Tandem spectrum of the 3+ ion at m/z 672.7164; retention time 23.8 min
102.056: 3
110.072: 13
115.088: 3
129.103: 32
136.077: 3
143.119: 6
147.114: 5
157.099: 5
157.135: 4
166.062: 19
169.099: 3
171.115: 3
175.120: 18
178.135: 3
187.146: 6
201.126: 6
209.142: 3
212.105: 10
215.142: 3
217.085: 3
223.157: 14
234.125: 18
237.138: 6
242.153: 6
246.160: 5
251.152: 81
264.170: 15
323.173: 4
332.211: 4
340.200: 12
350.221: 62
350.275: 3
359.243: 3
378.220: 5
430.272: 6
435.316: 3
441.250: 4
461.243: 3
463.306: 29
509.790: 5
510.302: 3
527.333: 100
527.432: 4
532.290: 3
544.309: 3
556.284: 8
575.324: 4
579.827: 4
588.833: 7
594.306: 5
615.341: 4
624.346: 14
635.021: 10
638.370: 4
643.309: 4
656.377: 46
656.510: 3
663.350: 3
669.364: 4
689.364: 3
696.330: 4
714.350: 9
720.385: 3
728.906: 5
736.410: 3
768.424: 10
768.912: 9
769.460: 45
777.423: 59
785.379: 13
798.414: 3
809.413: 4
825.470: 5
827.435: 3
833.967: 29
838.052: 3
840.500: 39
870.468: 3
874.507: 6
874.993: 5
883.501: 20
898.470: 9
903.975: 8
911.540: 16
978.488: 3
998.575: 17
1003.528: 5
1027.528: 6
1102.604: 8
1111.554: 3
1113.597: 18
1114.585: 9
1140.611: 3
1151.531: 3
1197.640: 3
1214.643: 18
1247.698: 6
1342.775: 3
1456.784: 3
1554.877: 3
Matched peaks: 175.120: y1, 246.160: y2, 359.243: y3, 527.333: y5, 264.170: y5(2+), 656.377: y6, 769.460: y7, 840.500: y8, 911.540: y9, 998.575: y10, 1113.597: y11, 1214.643: y12, 1456.784: y14, 777.423: y15(2+), 833.967: y16(2+), 883.501: y17(2+), 635.021: y18(3+), 251.152: b2, 350.221: b3, 463.306: b4, 509.790: b9(2+), 588.833: b11(2+), 624.346: b12(2+), 510.302: y5-17, 638.370: y6-18, 720.385: y14-17(2+), 768.424: y15-18(2+), 768.912: y15-17(2+), 874.993: y17-17(2+), 332.211: b3-18, 579.827: b11-18(2+), 615.341: b12-18(2+), 736.410: b14-18(2+), 223.157: a2, 169.099: PA internal, 209.142: HV-28 internal, 212.105: PN internal, 217.085: TD internal, 237.138: HV internal, 340.200: PNK internal, 441.250: PNKT internal, 643.309: PNKTDS internal, 102.056: Imm-E, 110.072: Imm-H
Suggested sequence: LHVLPNKTDSAALEPALAR
Assignment confidence: 0.99
Runners-up: none found
Mods: none; Chemical formula: C89H150N26O27; Monoisotopic mass: 2015.1164 Da; Precursor mass error: +5.4 ppm; Bond coverage: 16 of 18

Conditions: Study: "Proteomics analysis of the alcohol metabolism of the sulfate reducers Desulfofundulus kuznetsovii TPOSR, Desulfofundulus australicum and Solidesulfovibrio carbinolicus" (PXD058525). The sample: material: cells; genotype: wild type; treatment: electron donor: methanol; dose: 20 mM; medium: sulfate basal medium with cobalt and vitamin B12; time: mid-exponential phase. Digestion: trypsin. Spectra were acquired by HCD fragmentation; the instrument was Orbitrap Exploris 480.